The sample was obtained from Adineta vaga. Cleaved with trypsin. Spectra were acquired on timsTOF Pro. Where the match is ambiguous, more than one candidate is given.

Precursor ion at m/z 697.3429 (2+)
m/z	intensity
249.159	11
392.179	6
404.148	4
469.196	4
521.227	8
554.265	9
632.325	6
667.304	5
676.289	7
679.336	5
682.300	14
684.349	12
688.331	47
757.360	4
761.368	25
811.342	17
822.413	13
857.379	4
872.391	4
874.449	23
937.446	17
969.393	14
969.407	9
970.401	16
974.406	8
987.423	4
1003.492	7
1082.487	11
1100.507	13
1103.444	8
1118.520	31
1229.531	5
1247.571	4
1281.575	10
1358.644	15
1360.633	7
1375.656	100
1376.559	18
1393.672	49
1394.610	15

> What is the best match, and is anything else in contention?
QTNLDHYDIFK [99%]

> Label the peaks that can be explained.
mz,ion
554.265,b5-H2O
688.331,p-H2O 2+
822.413,y6
872.391,b7
937.446,y7
969.407,b8-H2O
970.401,b8-NH3
987.423,b8
1082.487,b9-H2O
1100.507,b9
1247.571,b10
1393.672,p